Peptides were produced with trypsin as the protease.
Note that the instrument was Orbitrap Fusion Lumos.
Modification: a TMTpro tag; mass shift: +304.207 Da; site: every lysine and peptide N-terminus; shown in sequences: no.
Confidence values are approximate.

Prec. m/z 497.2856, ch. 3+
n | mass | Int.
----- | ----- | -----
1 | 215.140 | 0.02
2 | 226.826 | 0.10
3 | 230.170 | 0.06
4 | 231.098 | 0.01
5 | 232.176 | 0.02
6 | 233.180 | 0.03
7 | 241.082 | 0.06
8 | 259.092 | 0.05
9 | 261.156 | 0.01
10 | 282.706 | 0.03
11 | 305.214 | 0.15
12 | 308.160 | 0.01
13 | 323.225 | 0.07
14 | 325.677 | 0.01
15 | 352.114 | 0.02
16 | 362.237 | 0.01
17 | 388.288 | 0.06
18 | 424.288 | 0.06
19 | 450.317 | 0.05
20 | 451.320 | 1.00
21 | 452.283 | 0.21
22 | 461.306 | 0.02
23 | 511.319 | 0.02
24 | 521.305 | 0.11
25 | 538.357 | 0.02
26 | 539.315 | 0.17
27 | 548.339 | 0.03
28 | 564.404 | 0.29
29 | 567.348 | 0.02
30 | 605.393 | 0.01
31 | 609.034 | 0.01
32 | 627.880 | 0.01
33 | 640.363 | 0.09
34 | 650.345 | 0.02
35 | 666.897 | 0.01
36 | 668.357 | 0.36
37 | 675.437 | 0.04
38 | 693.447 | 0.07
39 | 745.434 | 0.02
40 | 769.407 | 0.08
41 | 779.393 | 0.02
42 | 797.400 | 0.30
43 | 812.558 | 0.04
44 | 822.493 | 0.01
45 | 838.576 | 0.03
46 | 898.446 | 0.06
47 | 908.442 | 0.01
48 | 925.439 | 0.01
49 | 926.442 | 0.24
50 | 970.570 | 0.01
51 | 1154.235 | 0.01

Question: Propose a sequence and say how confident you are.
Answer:
1) FSEEELK [98%]

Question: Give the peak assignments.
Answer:
y1: 451.320
y2: 564.404
y2^2: 282.706
y3: 693.447
y4: 822.493
b1: 452.283
b2: 539.315
b3: 668.357
b4: 797.400
b5: 926.442
y3-H2O: 675.437
b2-H2O: 521.305
b3-H2O: 650.345
b4-H2O: 779.393
a1: 424.288
a2: 511.319
a3: 640.363
a4: 769.407
a5: 898.446
internal EE-CO: 231.098
internal EE-H2O: 241.082
internal EE: 259.092
cleaved tag: 305.214

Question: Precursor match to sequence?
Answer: theoretical_mz=497.2846; error=+1.9 ppm.

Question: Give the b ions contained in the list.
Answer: b1, b2, b3, b4 and b5.

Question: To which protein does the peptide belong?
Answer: Uncharacterized protein (Bd0857, Q6MPJ6), residues 81 to 87.

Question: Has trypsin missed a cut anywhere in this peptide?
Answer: Missed cleavages: none.